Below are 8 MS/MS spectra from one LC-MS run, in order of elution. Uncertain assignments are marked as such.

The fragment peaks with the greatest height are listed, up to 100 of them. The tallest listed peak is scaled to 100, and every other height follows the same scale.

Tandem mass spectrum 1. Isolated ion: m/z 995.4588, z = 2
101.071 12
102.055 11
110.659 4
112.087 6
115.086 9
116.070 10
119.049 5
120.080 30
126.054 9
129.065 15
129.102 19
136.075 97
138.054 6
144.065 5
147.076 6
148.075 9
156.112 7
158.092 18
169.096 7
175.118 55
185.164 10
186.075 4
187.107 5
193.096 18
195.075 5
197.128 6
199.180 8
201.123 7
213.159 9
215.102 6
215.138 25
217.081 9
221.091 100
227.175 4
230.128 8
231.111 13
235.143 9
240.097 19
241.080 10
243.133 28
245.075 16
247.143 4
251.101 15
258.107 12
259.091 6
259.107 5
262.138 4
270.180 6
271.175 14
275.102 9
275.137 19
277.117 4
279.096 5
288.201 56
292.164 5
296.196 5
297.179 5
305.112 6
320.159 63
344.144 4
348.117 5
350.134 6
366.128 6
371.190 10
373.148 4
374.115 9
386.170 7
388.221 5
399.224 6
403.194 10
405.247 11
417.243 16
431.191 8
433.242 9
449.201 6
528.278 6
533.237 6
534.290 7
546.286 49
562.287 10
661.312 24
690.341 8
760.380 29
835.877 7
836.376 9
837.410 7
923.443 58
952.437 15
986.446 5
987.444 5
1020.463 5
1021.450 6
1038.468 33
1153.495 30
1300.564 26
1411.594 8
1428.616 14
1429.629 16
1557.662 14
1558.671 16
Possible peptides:
- YGVLEQFDN[+0.9840]YVDEELR | 0.99
Assignments: {"175.118": "y1", "288.201": "y2", "417.243": "y3", "546.286": "y4", "661.312": "y5", "760.380": "y6", "923.443": "y7", "1038.468": "y8", "1153.495": "y9", "1300.564": "y10", "1428.616": "y11", "1557.662": "y12", "835.877": "y13++", "221.091": "b2", "320.159": "b3", "433.242": "b4", "562.287": "b5", "690.341": "b6", "837.410": "b7", "952.437": "b8", "158.092": "y1-NH3", "271.175": "y2-NH3", "528.278": "y4-H2O", "1020.463": "y8-H2O", "1021.450": "y8-NH3", "1411.594": "y11-NH3", "193.096": "a2", "292.164": "a3", "405.247": "a4", "534.290": "a5", "986.446": "parent-H2O++", "185.164": "internal VL-CO", "187.107": "internal VD-CO", "213.159": "internal VL", "215.102": "internal VD", "215.138": "internal LE-CO", "217.081": "internal DE-CO", "240.097": "internal EQ-H2O", "241.080": "internal EE-H2O", "243.133": "internal LE", "245.075": "internal DE", "251.101": "internal N[+0.9840]Y-CO", "258.107": "internal EQ", "259.091": "internal EE", "270.180": "internal GVL", "279.096": "internal N[+0.9840]Y", "344.144": "internal VDE", "371.190": "internal LEQ", "374.115": "internal DEE", "399.224": "internal GVLE", "101.071": "Q immonium", "102.055": "E immonium", "112.087": "R-NH3 immonium", "120.080": "F immonium", "136.075": "Y immonium", "836.376": "y13++ isotope", "1429.629": "y11 isotope", "1558.671": "y12 isotope"}

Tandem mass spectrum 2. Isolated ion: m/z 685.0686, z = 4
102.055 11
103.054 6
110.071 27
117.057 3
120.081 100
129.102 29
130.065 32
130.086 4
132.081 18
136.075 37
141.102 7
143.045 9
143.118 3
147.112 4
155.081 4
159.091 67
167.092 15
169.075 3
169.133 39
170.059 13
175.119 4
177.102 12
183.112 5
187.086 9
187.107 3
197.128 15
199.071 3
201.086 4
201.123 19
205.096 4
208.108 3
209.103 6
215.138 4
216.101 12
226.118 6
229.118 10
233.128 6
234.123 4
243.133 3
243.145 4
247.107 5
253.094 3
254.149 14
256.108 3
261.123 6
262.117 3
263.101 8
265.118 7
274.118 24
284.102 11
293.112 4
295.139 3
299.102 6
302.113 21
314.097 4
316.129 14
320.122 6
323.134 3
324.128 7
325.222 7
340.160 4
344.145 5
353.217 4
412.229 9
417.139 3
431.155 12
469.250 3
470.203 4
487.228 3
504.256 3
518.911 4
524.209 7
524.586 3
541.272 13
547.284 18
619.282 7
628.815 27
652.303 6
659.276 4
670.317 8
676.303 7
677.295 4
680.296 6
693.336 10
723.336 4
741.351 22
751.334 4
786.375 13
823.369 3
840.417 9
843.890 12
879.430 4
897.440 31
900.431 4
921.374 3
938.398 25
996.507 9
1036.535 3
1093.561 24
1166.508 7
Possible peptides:
- KNNFDGFDLDWEYPVGVAEEH[+57.0215]AK | 0.75
- other | 0.25
Assignments: {"147.112": "y1", "412.229": "y3", "541.272": "y4", "670.317": "y5", "741.351": "y6", "840.417": "y7", "897.440": "y8", "996.507": "y9", "1093.561": "y10", "547.284": "y10++", "628.815": "y11++", "693.336": "y12++", "786.375": "y13++", "524.586": "y13+++", "843.890": "y14++", "900.431": "y15++", "243.145": "b2", "504.256": "b4", "619.282": "b5", "676.303": "b6", "823.369": "b7", "938.398": "b8", "1166.508": "b10", "129.102": "y1-H2O", "130.086": "y1-NH3", "201.123": "y2-NH3", "652.303": "y5-H2O", "723.336": "y6-H2O", "879.430": "y8-H2O", "226.118": "b2-NH3", "340.160": "b3-NH3", "487.228": "b4-NH3", "659.276": "b6-NH3", "921.374": "b8-NH3", "169.133": "internal PV-CO", "177.102": "internal GF-CO", "197.128": "internal PV", "201.086": "internal AE", "205.096": "internal GF", "229.118": "internal DL", "233.128": "internal YP-CO", "234.123": "internal NF-CO", "254.149": "internal PVG", "261.123": "internal YP", "262.117": "internal NF", "263.101": "internal FD", "265.118": "internal EY-CO", "274.118": "internal DW-CO", "293.112": "internal EY", "302.113": "internal DW", "316.129": "internal WE", "320.122": "internal FDG", "324.128": "internal EH[+57.0215]", "344.145": "internal DLD", "353.217": "internal PVGV", "431.155": "internal DWE", "524.209": "internal AEEH[+57.0215]", "102.055": "E immonium", "110.071": "H immonium", "120.081": "F immonium", "136.075": "Y immonium", "159.091": "W immonium"}

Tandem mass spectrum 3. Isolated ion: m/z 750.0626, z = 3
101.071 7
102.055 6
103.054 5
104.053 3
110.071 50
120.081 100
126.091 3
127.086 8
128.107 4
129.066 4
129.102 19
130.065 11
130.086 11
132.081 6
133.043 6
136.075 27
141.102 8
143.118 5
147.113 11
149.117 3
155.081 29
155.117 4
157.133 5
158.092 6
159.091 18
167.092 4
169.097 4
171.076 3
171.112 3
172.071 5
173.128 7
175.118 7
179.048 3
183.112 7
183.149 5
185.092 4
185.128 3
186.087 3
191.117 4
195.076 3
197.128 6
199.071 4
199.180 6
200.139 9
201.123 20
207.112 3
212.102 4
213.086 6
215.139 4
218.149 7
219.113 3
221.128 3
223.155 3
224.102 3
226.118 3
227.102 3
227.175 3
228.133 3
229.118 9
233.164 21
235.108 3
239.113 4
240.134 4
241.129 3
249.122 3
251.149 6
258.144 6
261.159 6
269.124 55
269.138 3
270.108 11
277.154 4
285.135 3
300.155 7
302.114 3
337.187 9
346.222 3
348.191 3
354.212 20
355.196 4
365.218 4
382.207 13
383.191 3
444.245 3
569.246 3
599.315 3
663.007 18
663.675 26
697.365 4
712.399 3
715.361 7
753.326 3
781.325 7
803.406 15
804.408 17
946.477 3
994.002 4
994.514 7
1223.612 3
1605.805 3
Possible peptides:
- FLPGNIPN[+0.9840]GLC[+57.0215]THILYAFAK via the M+1 peak | 0.75
- other | 0.25
Assignments: {"147.113": "y1", "218.149": "y2", "365.218": "y3", "183.112": "y3++", "599.315": "y5", "712.399": "y6", "1223.612": "y10", "697.365": "y12++", "1605.805": "y14", "803.406": "y14++", "994.002": "y18++", "663.007": "y18+++", "261.159": "b2", "129.102": "y1-H2O", "130.086": "y1-NH3", "200.139": "y2-H2O", "201.123": "y2-NH3", "348.191": "y3-NH3", "233.164": "a2", "269.124": "internal PGN", "270.108": "internal PN[+0.9840]G", "382.207": "internal LPGN", "383.191": "internal IPN[+0.9840]G", "110.071": "H immonium", "120.081": "F immonium", "133.043": "C(cam) immonium", "136.075": "Y immonium"}

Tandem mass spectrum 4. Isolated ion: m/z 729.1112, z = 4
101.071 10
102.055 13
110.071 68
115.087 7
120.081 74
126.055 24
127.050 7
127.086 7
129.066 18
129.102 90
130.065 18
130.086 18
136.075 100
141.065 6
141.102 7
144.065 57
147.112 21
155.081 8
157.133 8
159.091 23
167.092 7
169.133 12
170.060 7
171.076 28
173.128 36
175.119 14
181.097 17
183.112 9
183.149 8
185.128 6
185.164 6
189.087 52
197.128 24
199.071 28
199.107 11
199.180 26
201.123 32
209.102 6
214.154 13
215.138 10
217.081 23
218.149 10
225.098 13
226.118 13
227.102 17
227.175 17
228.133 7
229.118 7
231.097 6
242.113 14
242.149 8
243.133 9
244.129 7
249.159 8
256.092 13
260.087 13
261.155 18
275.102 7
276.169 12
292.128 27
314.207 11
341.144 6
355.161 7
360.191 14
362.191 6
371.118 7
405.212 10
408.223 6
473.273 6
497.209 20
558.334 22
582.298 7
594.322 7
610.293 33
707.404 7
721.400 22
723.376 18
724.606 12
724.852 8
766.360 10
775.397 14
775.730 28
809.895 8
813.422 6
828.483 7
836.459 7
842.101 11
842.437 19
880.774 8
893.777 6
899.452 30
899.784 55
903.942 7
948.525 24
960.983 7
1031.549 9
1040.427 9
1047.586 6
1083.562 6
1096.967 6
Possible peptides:
- DTGDSLYQIIFKPEMDGSHAISVFNK via the M+1 peak | 0.90
Assignments: {"147.112": "y1", "261.155": "y2", "408.223": "y3", "594.322": "y5", "707.404": "y6", "766.360": "y14++", "903.942": "y16++", "775.397": "y20+++", "842.101": "y22+++", "899.452": "y24+++", "217.081": "b2", "129.102": "y1-H2O", "130.086": "y1-NH3", "244.129": "y2-NH3", "199.071": "b2-H2O", "256.092": "b3-H2O", "371.118": "b4-H2O", "189.087": "a2", "724.606": "parent-NH3++++", "260.087": "internal GDS", "405.212": "internal LYQ", "101.071": "Q immonium", "102.055": "E immonium", "110.071": "H immonium", "120.081": "F immonium", "136.075": "Y immonium", "724.852": "parent-NH3++++ isotope", "775.730": "y20+++ isotope", "842.437": "y22+++ isotope", "899.784": "y24+++ isotope"}

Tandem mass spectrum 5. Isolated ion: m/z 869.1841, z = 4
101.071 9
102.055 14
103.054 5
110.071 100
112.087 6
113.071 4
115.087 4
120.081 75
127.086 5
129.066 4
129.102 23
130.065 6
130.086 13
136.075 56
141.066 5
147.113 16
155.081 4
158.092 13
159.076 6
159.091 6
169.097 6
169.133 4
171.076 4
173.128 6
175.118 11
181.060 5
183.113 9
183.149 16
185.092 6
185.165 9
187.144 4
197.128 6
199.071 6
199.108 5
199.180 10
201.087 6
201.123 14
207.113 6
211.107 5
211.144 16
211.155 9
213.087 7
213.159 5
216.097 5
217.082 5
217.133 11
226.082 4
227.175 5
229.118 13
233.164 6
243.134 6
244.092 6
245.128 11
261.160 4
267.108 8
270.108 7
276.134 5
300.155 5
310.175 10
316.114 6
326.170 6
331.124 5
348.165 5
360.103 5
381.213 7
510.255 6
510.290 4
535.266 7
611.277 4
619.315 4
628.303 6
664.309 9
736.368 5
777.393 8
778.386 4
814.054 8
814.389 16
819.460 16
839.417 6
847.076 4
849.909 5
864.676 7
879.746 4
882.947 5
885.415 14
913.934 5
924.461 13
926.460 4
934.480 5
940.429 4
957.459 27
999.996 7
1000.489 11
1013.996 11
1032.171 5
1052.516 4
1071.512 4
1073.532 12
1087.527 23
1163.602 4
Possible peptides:
- RVENELTDNPFRPEESLFHEVDPIVEAYK via the M+1 peak | 0.99
Assignments: {"147.113": "y1", "310.175": "y2", "381.213": "y3", "510.255": "y4", "819.460": "y7", "934.480": "y8", "839.417": "y21+++", "628.303": "b5", "957.459": "b8", "1071.512": "b9", "736.368": "b12++", "913.934": "b15++", "1013.996": "b17++", "1087.527": "b18++", "814.054": "b20+++", "847.076": "b21+++", "885.415": "b22+++", "129.102": "y1-H2O", "130.086": "y1-NH3", "120.081": "b2-NH3++", "611.277": "b5-NH3", "940.429": "b8-NH3", "864.676": "parent-NH3++++", "173.128": "internal SL-CO", "183.113": "internal SL-H2O", "183.149": "internal PI-CO", "185.092": "internal DP-CO", "185.165": "internal IV-CO", "199.071": "internal TD-H2O", "201.087": "internal EA", "201.123": "internal SL", "211.107": "internal VE-H2O", "211.144": "internal PI", "213.087": "internal DP", "213.159": "internal IV", "216.097": "internal EN-CO", "217.082": "internal TD", "217.133": "internal PF-CO", "226.082": "internal EN-H2O", "229.118": "internal VE", "233.164": "internal LF-CO", "243.134": "internal EL", "244.092": "internal EN", "245.128": "internal PF", "261.160": "internal LF", "267.108": "internal HE", "300.155": "internal VEA", "326.170": "internal DPI", "331.124": "internal TDN", "510.290": "internal PIVEA", "102.055": "E immonium", "110.071": "H immonium", "112.087": "R-NH3 immonium", "136.075": "Y immonium", "814.389": "b20+++ isotope"}

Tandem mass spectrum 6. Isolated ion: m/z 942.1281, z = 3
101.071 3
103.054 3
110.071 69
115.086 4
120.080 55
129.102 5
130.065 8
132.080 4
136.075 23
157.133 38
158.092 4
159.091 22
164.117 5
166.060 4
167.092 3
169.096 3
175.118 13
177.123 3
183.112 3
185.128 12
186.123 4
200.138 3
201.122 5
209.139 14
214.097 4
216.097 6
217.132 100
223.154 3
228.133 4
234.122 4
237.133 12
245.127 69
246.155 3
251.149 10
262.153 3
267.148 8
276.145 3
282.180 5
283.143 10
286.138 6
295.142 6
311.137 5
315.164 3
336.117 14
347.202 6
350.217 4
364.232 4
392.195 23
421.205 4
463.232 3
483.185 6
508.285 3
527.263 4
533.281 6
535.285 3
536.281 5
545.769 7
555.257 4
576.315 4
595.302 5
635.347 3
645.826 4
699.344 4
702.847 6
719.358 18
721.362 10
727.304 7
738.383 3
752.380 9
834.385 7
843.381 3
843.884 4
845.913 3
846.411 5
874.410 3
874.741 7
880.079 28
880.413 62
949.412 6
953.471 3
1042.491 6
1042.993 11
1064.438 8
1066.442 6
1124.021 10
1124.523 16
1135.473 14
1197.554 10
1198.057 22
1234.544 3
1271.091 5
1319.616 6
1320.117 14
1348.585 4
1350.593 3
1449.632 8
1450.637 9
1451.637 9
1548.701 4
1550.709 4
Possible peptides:
- ALPFFYGDILHVTNVADDDWWTAR via the M+2 peak | 0.99
Assignments: {"175.118": "y1", "246.155": "y2", "347.202": "y3", "533.281": "y4", "719.358": "y5", "834.385": "y6", "949.412": "y7", "1064.438": "y8", "1135.473": "y9", "1234.544": "y10", "1348.585": "y11", "1449.632": "y12", "1548.701": "y13", "843.381": "y14++", "1042.491": "y18++", "1124.021": "y19++", "1197.554": "y20++", "1271.091": "y21++", "1319.616": "y22++", "880.079": "y22+++", "185.128": "b2", "282.180": "b3", "576.315": "b5", "158.092": "y1-NH3", "721.362": "b6-H2O", "157.133": "a2", "286.138": "internal GDI", "315.164": "internal VTN", "336.117": "internal YGD", "350.217": "internal LHV", "364.232": "internal ILH", "392.195": "internal PFF", "483.185": "internal FYGD", "555.257": "internal PFFY", "727.304": "internal PFFYGD", "110.071": "H immonium", "120.080": "F immonium", "136.075": "Y immonium", "159.091": "W immonium", "843.884": "y14++ isotope", "880.413": "y22+++ isotope", "1042.993": "y18++ isotope", "1124.523": "y19++ isotope", "1198.057": "y20++ isotope", "1320.117": "y22++ isotope", "1450.637": "y12 isotope", "1451.637": "y12 2nd isotope"}

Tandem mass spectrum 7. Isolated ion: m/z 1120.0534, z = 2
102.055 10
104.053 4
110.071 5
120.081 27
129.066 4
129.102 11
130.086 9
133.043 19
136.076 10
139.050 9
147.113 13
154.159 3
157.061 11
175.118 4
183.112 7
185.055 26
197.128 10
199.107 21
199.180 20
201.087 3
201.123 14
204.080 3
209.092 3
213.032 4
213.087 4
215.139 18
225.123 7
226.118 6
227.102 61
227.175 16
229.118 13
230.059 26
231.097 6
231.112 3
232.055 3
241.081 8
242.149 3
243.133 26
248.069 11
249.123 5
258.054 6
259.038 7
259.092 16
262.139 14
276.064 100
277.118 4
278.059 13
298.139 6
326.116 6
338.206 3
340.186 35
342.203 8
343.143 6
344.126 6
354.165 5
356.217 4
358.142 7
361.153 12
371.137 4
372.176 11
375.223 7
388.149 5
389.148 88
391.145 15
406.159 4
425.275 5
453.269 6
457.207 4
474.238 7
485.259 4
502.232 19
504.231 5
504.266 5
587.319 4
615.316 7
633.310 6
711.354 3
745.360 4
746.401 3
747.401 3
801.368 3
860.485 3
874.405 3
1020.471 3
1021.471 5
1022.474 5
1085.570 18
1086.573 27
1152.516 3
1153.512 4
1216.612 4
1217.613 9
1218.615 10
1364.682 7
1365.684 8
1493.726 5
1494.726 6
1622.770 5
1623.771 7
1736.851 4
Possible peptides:
- C[+57.0215]DLLLEEFMPELIEELDK via the M+3 peak | 0.90
Assignments: {"147.113": "y1", "262.139": "y2", "375.223": "y3", "504.266": "y4", "633.310": "y5", "1085.570": "y9", "1216.612": "y10", "276.064": "b2", "389.148": "b3", "502.232": "b4", "615.316": "b5", "1020.471": "b8", "129.102": "y1-H2O", "130.086": "y1-NH3", "258.054": "b2-H2O", "371.137": "b3-H2O", "133.043": "a1", "248.069": "a2", "361.153": "a3", "474.238": "a4", "587.319": "a5", "338.206": "internal LLE-H2O", "340.186": "internal PEL", "342.203": "internal DLL", "354.165": "internal LEE-H2O", "356.217": "internal LLE", "358.142": "internal MPE", "372.176": "internal LEE", "388.149": "internal EEF-H2O", "406.159": "internal EEF", "453.269": "internal PELI", "485.259": "internal LLEE", "711.354": "internal PELIEE", "102.055": "E immonium", "104.053": "M immonium", "120.081": "F immonium", "1021.471": "b8 isotope", "1022.474": "b8 2nd isotope", "1086.573": "y9 isotope", "1217.613": "y10 isotope", "1218.615": "y10 2nd isotope"}

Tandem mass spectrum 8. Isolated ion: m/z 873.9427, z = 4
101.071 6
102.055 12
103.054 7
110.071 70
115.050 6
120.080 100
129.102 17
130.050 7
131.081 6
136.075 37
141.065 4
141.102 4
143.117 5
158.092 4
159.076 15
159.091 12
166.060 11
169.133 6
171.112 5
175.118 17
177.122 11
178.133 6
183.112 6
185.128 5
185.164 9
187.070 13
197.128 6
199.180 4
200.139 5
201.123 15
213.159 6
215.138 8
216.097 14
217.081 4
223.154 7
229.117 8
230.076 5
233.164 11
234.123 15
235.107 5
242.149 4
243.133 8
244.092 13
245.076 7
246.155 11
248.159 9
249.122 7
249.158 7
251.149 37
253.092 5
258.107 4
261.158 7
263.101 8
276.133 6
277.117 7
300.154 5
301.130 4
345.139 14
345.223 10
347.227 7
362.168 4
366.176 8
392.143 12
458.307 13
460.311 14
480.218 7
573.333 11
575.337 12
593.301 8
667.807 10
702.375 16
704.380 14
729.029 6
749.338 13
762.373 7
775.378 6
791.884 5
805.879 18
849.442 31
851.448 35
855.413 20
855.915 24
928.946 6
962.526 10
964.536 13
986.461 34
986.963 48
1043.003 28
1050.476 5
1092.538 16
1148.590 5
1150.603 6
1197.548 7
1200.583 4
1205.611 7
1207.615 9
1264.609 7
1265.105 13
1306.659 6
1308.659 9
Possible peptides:
- LHDNIQEEAFHYLVFDLVTGGELFEDIVAR via the M+3 peak | 0.99
Assignments: {"175.118": "y1", "246.155": "y2", "345.223": "y3", "458.307": "y4", "573.333": "y5", "702.375": "y6", "849.442": "y7", "962.526": "y8", "1148.590": "y10", "1205.611": "y11", "1306.659": "y12", "251.149": "b2", "366.176": "b3", "480.218": "b4", "593.301": "b5", "1050.476": "b9", "1197.548": "b10", "667.807": "b11++", "749.338": "b12++", "805.879": "b13++", "855.413": "b14++", "928.946": "b15++", "986.461": "b16++", "1043.003": "b17++", "1092.538": "b18++", "762.373": "b19+++", "1264.609": "b22++", "158.092": "y1-NH3", "223.154": "a2", "115.050": "internal GG", "131.081": "internal TG-CO", "141.065": "internal TG-H2O", "143.117": "internal VA-CO", "159.076": "internal TG", "171.112": "internal VA", "183.112": "internal VT-H2O", "185.164": "internal LV-CO", "187.070": "internal GE", "201.123": "internal VT", "213.159": "internal LV", "215.138": "internal EL-CO", "216.097": "internal TGG", "217.081": "internal ED-CO", "229.117": "internal DL", "230.076": "internal DN", "233.164": "internal LF-CO", "235.107": "internal FD-CO", "242.149": "internal IQ", "243.133": "internal EL", "244.092": "internal GGE", "245.076": "internal ED", "249.122": "internal FE-CO", "253.092": "internal HD", "258.107": "internal QE", "261.158": "internal LF", "263.101": "internal FD", "277.117": "internal FE", "300.154": "internal GEL", "301.130": "internal HY", "345.139": "internal TGGE", "362.168": "internal VFD", "392.143": "internal FED", "101.071": "Q immonium", "102.055": "E immonium", "110.071": "H immonium", "120.080": "F immonium", "136.075": "Y immonium", "855.915": "b14++ isotope", "986.963": "b16++ isotope", "1265.105": "b22++ isotope"}

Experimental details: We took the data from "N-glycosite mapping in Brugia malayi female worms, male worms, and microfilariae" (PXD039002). Origin (species): Brugia malayi. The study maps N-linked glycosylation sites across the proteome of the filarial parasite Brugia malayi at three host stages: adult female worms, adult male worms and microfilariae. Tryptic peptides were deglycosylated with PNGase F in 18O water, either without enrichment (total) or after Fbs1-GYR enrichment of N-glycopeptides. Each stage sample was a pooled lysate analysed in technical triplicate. Recorded for this sample: material: microfilariae; time: microfilariae; treatment: PNGase F deglycosylation in 18O water; extract: total tryptic peptides (no enrichment). Protease: trypsin. Mass spectrometer Q Exactive, fragmentation HCD.